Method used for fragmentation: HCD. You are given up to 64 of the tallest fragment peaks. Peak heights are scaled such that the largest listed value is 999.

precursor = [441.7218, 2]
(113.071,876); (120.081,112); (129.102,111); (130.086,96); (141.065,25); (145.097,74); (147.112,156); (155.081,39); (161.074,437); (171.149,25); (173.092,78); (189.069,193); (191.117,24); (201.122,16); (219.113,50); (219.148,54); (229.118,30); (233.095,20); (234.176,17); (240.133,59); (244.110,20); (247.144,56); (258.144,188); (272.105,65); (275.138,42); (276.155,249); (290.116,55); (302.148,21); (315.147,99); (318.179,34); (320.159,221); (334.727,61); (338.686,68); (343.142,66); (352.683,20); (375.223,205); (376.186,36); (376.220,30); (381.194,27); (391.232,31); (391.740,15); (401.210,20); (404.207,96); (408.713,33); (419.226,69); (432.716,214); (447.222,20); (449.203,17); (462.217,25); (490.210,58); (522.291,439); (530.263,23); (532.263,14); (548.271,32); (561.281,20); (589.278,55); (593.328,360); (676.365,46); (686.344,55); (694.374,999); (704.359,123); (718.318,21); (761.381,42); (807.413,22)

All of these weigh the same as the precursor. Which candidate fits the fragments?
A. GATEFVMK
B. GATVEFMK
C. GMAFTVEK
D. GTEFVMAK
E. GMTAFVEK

Best fit: E

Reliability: 0.99
Peak labels: 120.08 (imm F) | 129.10 (y_1-H2O) | 130.09 (y_1-NH3) | 145.10 (internal-TA-CO) | 147.11 (y_1) | 155.08 (internal-TA-H2O) | 161.07 (a_2) | 173.09 (internal-TA) | 189.07 (b_2) | 191.12 (internal-AF-CO) | 201.12 (internal-VE-CO) | 219.11 (internal-AF) | 219.15 (internal-FV-CO) | 229.12 (internal-VE) | 233.10 (internal-MT) | 247.14 (internal-FV) | 258.14 (y_2-H2O) | 272.11 (b_3-H2O) | 276.16 (y_2) | 290.12 (b_3) | 302.15 (internal-TAF-H2O) | 318.18 (internal-AFV) | 320.16 (internal-TAF) | 338.69 (y_6-H2O++) | 343.14 (b_4-H2O) | 375.22 (y_3) | 376.19 (internal-FVE) | 404.21 (y_7-H2O++) | 419.23 (internal-TAFV) | 432.72 (precursor-H2O++) | 447.22 (internal-AFVE) | 490.21 (b_5-H2O) | 522.29 (y_4) | 589.28 (b_6-H2O) | 593.33 (y_5) | 676.37 (y_6-H2O) | 694.37 (y_6) | 718.32 (b_7-H2O)